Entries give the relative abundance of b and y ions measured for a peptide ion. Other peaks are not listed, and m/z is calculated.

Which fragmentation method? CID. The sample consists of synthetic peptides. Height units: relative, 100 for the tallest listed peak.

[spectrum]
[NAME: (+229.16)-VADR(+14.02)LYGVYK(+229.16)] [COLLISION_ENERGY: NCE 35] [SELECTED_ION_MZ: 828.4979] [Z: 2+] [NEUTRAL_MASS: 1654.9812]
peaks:
329.239;4 (b1),
376.276;9 (y1),
400.276;3 (b2),
515.303;18 (b3),
539.339;16 (y2),
571.350;100 (y7^2),
628.864;9 (y8^2),
638.407;2 (y3),
640.864;2 (b9^2),
664.382;2 (y9^2),
685.419;4 (b4),
695.429;12 (y4),
798.503;3 (b5),
858.492;10 (y5),
961.567;5 (b6),
971.576;11 (y6),
1018.588;2 (b7),
1117.657;8 (b8),
1141.693;10 (y7),
1280.720;9 (b9),
1327.757;3 (y9)

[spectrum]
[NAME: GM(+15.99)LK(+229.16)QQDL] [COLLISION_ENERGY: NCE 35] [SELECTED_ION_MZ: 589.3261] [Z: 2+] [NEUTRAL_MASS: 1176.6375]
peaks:
205.064;6 (b2),
247.129;3 (y2),
318.148;6 (b3),
338.207;3 (b4^2),
375.187;9 (y3),
402.236;5 (b5^2),
430.756;4 (y5^2),
466.265;54 (b6^2),
487.298;21 (y6^2),
503.246;15 (y4),
523.779;100 (b7^2),
560.815;7 (y7^2),
675.406;37 (b4),
803.465;25 (b5),
860.504;17 (y5),
931.523;4 (b6),
973.588;11 (y6)

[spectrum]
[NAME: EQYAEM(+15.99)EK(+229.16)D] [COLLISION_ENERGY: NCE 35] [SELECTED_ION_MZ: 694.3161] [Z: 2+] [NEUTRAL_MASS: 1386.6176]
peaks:
258.108;7 (b2),
384.194;1 (y4^2),
421.172;10 (b3),
448.715;6 (y5^2),
484.234;18 (y6^2),
491.303;66 (y2),
492.209;25 (b4),
565.766;88 (y7^2),
620.345;100 (y3),
621.251;60 (b5),
627.797;100 (b8^2),
629.795;55 (y8^2),
767.381;75 (y4),
768.287;49 (b6),
896.423;82 (y5),
897.329;43 (b7),
967.460;53 (y6),
1130.524;27 (y7)

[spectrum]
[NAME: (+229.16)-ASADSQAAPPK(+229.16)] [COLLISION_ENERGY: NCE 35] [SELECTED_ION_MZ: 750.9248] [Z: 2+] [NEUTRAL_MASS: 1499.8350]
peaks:
301.207;4 (b1),
356.731;1 (y5^2),
376.276;51 (y1),
388.239;4 (b2),
459.276;5 (b3),
473.328;14 (y2),
521.790;2 (y8^2),
570.381;100 (y3),
574.303;55 (b4),
600.825;2 (y10^2),
641.418;23 (y4),
661.335;8 (b5),
712.456;25 (y5),
789.394;12 (b6),
840.514;2 (y6),
860.431;29 (b7),
927.546;30 (y7),
931.468;90 (b8),
1028.521;5 (b9),
1042.573;5 (y8),
1113.610;2 (y9),
1125.574;2 (b10),
1200.642;6 (y10)

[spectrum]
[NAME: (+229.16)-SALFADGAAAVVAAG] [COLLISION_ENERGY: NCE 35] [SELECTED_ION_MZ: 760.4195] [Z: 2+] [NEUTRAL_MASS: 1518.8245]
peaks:
629.362;100 (y8),
648.392;33 (b4),
686.383;100 (y9),
719.429;33 (b5),
1033.552;33 (b9),
1104.589;67 (b10),
1203.657;100 (b11)

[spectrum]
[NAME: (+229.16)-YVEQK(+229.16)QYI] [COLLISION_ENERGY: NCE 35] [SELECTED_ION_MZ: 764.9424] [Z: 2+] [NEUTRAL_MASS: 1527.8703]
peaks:
393.234;24 (b1),
492.302;15 (b2),
553.834;34 (b5^2),
617.863;71 (b6^2),
621.345;28 (b3),
699.395;100 (b7^2),
749.403;13 (b4),
780.482;12 (y4),
908.540;24 (y5),
1037.583;29 (y6),
1106.661;3 (b5),
1136.651;29 (y7),
1234.720;1 (b6)

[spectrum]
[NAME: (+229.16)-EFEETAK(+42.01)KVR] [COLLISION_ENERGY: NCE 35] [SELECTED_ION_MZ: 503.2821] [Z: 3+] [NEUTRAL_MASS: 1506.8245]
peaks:
175.119;15 (y1),
201.645;4 (y3^2),
274.187;25 (y2),
286.698;35 (y4^2),
322.216;33 (y5^2),
359.213;19 (b1),
372.740;81 (y6^2),
402.282;30 (y3),
437.261;87 (y7^2),
506.281;5 (b2),
553.782;2 (b7^2),
572.388;89 (y4),
575.317;14 (y9^2),
617.829;9 (b8^2),
635.324;100 (b3),
643.425;44 (y5),
667.364;24 (b9^2),
744.473;19 (y6),
764.366;83 (b4),
865.414;18 (b5),
873.515;4 (y7),
936.451;18 (b6),
1106.557;3 (b7)

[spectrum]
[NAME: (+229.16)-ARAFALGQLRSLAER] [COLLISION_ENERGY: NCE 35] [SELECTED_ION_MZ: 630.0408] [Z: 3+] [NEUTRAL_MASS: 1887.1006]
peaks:
301.207;1 (b1),
373.729;2 (b5^2),
375.199;1 (y3),
422.754;1 (y7^2),
430.271;2 (b6^2),
457.308;2 (b2),
458.782;2 (b7^2),
488.283;2 (y4),
515.294;2 (y9^2),
522.811;8 (b8^2),
528.346;1 (b3),
571.836;13 (y10^2),
575.315;8 (y5),
579.353;6 (b9^2),
607.354;2 (y11^2),
657.404;6 (b10^2),
675.414;1 (b4),
680.888;3 (y12^2),
700.920;3 (b11^2),
716.407;10 (y13^2),
731.416;1 (y6),
757.462;2 (b12^2),
792.980;13 (b13^2),
794.458;6 (y14^2),
844.500;9 (y7),
857.502;100 (b14^2),
859.535;8 (b6),
916.557;2 (b7),
1044.615;2 (b8)